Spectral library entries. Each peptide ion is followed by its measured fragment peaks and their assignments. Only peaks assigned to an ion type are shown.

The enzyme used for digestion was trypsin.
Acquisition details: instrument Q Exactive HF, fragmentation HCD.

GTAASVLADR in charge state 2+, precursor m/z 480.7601
141.066 81 b2-H2O
158.093 18 y1-NH3
159.077 13 b2
175.119 100 y1
212.103 48 b3-H2O
230.114 13 b3
240.135 14 int. ASV-H2O
258.145 16 int. ASV
361.183 15 y3
474.269 33 y4
573.338 17 y5
660.368 66 y6
731.403 44 y7
802.443 28 y8
Chance of being right: 99%